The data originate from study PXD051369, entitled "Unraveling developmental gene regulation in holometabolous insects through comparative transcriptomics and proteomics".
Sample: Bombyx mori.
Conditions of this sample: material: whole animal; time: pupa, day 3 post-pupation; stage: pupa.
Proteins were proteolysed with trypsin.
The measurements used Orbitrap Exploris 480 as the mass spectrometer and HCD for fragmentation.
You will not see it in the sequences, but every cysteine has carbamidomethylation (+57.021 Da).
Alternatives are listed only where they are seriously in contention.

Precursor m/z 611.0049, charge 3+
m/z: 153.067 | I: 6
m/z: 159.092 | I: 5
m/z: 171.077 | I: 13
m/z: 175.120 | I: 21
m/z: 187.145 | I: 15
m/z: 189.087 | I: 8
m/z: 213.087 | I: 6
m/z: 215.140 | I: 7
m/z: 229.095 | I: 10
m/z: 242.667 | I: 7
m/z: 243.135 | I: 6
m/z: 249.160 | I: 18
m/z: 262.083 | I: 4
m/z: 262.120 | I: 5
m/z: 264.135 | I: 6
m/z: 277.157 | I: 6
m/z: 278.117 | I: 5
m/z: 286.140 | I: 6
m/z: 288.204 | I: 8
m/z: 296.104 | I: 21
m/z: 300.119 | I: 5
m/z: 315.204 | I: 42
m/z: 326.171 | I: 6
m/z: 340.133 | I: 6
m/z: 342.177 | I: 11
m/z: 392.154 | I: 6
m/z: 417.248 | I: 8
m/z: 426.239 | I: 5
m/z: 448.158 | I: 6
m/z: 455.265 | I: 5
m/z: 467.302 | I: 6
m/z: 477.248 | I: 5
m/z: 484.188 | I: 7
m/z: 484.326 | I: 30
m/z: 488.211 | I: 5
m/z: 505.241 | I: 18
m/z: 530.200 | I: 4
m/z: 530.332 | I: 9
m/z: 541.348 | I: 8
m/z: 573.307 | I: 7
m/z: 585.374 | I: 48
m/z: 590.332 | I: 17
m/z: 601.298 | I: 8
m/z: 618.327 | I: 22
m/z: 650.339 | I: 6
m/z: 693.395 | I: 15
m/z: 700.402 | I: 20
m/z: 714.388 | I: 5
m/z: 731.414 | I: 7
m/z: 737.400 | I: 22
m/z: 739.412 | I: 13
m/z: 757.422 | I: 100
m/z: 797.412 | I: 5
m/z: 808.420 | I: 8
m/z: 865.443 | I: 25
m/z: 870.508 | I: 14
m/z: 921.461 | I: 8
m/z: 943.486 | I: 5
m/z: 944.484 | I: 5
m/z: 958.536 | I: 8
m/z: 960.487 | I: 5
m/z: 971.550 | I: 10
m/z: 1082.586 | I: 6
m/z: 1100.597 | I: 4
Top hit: IYNNILETIGDTPLVR
Chance of being right: 99%
Formula: C82H135N21O26; Theoretical neutral mass: 1829.9887 Da; Explained intensity: 61%; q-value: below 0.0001; Protein's organism: Bombyx mori; Observed mass: 1829.993 Da
Interpreted peaks: 757.422 (y7) | 585.374 (y5) | 484.326 (y4) | 618.327 (b5) | 175.120 (y1) | 700.402 (y6) | 505.241 (b4) | 249.160 (a2) | 590.332 (a5) | 187.145 (int TI-CO) | 870.508 (y8) | 739.412 (y7-H2O) | 342.177 (int NNI) | 229.095 (int NN) | 971.550 (y9) | 601.298 (b5-NH3) | 573.307 (y15 3+) | 731.414 (b6) | 215.140 (int TI) | 242.667 (y4 2+) | 277.157 (b2) | 1082.586 (y10-H2O) | 286.140 (int IGD) | 243.135 (int LE) | 467.302 (y4-NH3) | 477.248 (a4) | 944.484 (b8-NH3) | 488.211 (b4-NH3) | 714.388 (b6-NH3) | 943.486 (b8-H2O) | 455.265 (int NNIL) | 1100.597 (y10)